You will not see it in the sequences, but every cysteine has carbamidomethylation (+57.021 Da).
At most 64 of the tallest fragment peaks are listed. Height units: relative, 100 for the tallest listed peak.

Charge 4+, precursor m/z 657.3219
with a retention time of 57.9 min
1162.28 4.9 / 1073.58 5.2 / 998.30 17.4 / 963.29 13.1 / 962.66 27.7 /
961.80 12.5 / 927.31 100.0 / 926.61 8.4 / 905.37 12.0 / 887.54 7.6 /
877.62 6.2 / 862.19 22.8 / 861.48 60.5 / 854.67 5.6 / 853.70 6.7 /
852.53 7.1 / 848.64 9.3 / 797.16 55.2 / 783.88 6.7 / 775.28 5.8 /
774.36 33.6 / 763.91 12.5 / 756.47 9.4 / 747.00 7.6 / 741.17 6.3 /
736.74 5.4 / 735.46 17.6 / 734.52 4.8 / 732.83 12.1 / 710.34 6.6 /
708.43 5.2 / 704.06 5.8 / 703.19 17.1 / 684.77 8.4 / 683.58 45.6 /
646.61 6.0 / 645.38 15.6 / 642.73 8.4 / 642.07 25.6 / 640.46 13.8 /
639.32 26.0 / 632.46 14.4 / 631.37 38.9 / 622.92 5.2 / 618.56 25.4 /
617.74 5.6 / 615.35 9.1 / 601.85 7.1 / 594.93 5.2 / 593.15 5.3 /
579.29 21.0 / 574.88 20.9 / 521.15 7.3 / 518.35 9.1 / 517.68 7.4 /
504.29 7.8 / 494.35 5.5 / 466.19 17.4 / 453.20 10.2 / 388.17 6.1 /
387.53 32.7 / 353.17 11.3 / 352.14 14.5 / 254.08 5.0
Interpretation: LM(ox)TAAQAAMEQVYEAEYVSLHVR (0.99)
Mods: oxidation on M2 | Molecular formula: C114H180N30O37S2 | Calculated mass: 2625.2567 Da | Backbone bonds with an ion: 12 of 22 | Order taken from the database: L1-A5, A15-E16, V18-R23
Ion assignments:
504.29: b5
574.88: y14 3+
601.85: y10 2+
615.35: b6-NH3
618.56: y15 3+
631.37: b12 2+
642.07: y16 3+
683.58: y11 2+
703.19: b7
704.06: b7 isotope
710.34: y6
732.83: y12 2+
774.36: b8
775.28: b8 isotope
797.16: y13 2+
852.53: y14-H2O 2+
861.48: y14 2+
877.62: b16 2+
887.54: b9-H2O
905.37: b9
927.31: y15 2+
962.66: y16 2+
998.30: y17 2+
1073.58: y9

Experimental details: Taxon: Arabidopsis thaliana. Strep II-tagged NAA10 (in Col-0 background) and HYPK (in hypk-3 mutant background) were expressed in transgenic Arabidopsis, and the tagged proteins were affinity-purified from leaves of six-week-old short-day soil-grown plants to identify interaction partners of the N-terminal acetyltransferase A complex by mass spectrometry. Leaf proteins extracted in Tris buffer, Strep-Tactin XT affinity purification, biotin elution, SDS-PAGE whole-lane in-gel trypsin digestion; nanoLC C18 60 min gradient, Q Exactive HF data-dependent MS/MS, Proteome Discoverer Sequest HT. Experimental condition: material: leaf; time: 6 weeks after germination; medium: soil, short-day; extract: Strep-Tactin XT affinity pull-down eluate. The protease used was trypsin. Instrument: Q Exactive HF; fragmentation: CID. Low-resolution MS/MS; allow 0.5 m/z on fragment masses.